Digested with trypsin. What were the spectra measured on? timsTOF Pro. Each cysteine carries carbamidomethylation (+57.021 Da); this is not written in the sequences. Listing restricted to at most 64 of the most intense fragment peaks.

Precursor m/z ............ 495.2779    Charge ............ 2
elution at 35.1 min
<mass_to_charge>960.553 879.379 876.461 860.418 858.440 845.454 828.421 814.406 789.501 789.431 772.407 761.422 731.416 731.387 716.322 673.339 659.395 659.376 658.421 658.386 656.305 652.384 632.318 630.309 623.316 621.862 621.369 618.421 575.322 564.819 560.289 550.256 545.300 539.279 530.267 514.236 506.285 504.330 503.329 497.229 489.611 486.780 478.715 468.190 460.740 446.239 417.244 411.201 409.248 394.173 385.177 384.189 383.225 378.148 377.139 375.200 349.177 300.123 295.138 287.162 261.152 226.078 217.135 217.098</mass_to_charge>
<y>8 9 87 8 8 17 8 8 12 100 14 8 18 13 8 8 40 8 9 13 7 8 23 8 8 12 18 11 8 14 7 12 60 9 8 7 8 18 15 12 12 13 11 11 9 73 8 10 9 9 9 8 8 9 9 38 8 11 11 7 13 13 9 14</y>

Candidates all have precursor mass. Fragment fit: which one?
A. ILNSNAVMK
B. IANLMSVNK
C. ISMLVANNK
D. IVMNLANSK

ISMLVANNK (C). Matched b and y fragment ions: 1 for A, 2 for B, 7 for C and 1 for D.

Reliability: confident, 99%
Fragment matches:
789.431 y7
876.461 y8
446.239 y4
545.300 y5
375.200 y3
772.407 y7-NH3
261.152 y2
658.386 y6
858.440 y8-H2O